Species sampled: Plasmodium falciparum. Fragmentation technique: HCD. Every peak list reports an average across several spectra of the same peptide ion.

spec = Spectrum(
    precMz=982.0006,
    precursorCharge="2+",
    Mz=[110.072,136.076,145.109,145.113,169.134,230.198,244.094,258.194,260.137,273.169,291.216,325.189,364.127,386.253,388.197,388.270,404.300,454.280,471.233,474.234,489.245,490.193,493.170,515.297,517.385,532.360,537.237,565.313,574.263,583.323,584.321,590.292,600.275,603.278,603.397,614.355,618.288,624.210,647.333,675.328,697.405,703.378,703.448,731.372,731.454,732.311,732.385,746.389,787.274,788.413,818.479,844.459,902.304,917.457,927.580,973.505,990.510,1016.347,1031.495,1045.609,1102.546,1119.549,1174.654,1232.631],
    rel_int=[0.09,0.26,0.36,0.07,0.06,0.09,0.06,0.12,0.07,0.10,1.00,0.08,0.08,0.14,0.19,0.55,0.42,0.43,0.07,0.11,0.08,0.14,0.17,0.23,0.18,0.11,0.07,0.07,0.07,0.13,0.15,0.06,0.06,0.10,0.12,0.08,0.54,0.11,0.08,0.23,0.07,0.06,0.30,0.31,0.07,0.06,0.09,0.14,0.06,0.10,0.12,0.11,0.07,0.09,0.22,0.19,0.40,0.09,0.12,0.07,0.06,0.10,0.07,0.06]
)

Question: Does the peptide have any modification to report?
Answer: Yes, the peptide carries an iTRAQ 4-plex tag on the N-terminus and an iTRAQ 4-plex tag on K13.

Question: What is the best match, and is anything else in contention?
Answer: (+144.10)-QDTEIIEPFYEYK(+144.10) - 99%

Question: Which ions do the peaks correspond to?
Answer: 291.216 = y1 | 454.280 = y2 | 583.323 = y3 | 746.389 = y4 | 990.510 = y6 | 1119.549 = y7 | 1232.631 = y8 | 788.413 = y11^2+ | 273.169 = b1 | 388.197 = b2 | 489.245 = b3 | 618.288 = b4 | 731.372 = b5 | 844.459 = b6 | 973.505 = b7 | 565.313 = y3-18 | 471.233 = b3-18 | 600.275 = b4-18 | 590.292 = a4 | 703.378 = a5 | 537.237 = internal EPFY | 136.076 = immonium Y | 145.109 = intact tag | 732.385 = b5 iso1